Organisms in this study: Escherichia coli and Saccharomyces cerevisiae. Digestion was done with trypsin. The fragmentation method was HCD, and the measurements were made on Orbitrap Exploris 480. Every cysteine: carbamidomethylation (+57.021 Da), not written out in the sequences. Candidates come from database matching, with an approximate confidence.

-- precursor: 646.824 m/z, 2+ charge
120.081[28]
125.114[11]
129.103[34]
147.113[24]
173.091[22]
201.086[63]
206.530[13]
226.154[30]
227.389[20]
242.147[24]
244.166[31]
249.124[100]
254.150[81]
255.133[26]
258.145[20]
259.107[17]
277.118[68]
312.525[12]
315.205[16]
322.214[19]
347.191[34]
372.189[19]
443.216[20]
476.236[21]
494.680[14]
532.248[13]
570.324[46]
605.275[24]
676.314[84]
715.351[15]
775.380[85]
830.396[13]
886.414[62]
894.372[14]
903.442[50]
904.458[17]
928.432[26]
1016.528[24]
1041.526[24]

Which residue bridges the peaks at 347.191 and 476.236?
A difference of 129.045 is observed; it matches glutamate (E), residue mass 129.043.

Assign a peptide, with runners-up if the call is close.
* EFIQVAEEAEK: 99%

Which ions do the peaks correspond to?
120.081 [Imm-F], 129.103 [y1-H2O], 147.113 [y1], 173.091 [int(AE-CO)], 201.086 [int(AE)], 249.124 [a2], 258.145 [y2-H2O], 259.107 [b2-H2O], 277.118 [b2], 347.191 [y3], 372.189 [b3-H2O], 443.216 [y8-H2O(2+)], 476.236 [y4], 605.275 [y5], 676.314 [y6], 775.380 [y7], 886.414 [y8-NH3], 903.442 [y8], 928.432 [b8-H2O], 1016.528 [y9]

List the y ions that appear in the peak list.
y1, y3, y4, y5, y6, y7, y8 and y9.

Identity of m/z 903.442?
The m/z 903.442 peak is y8, meaning the last 8 residues (QVAEEAEK), charge 1+.

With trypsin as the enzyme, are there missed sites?
No.

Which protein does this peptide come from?
Phosphoserine aminotransferase (serC, Q8XEA7, Escherichia coli), residues 45 to 55.